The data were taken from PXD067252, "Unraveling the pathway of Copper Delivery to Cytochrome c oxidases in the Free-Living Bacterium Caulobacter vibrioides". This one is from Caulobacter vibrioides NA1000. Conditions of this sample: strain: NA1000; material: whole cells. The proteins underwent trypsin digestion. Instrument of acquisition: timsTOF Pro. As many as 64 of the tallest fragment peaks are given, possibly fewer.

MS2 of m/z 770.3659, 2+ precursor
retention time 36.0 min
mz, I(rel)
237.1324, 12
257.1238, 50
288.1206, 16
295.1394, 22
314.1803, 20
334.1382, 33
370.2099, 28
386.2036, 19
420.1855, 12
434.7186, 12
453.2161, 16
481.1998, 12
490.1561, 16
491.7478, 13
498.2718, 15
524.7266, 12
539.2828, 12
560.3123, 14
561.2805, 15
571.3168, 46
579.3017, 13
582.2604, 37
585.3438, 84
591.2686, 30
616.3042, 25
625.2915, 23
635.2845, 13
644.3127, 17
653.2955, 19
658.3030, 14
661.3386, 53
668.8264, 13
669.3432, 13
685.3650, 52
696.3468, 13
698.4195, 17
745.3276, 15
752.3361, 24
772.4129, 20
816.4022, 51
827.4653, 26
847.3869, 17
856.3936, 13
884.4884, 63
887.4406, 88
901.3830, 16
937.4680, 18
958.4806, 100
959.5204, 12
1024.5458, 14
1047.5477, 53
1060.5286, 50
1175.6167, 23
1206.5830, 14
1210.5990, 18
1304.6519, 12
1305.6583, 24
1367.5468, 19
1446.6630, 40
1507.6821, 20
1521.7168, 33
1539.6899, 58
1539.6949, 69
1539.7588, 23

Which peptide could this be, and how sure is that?
GEFFTAAMNPAQAGK, 99%

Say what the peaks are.
257.1238 [QAG internal], 334.1382 [b3], 386.2036 [y4-NH3], 453.2161 [a4], 481.1998 [b4], 571.3168 [y6], 582.2604 [b5], 635.2845 [b6-H2O], 653.2955 [b6], 668.8264 [y13-NH3^2], 685.3650 [y7], 816.4022 [y8], 887.4406 [y9], 958.4806 [y10], 1206.5830 [y12]

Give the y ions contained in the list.
y6, y7, y8, y9, y10 and y12.

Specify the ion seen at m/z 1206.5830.
The ion observed at m/z 1206.5830 is y12. It represents the last 12 residues (FTAAMNPAQAGK), charge 1+.

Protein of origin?
M28-family zinc peptidase (CCNA_02662, A0A0H3CB63), residues 231 to 245.

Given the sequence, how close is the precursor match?
The theoretical m/z is 770.3667, which gives an error of -1.0 ppm.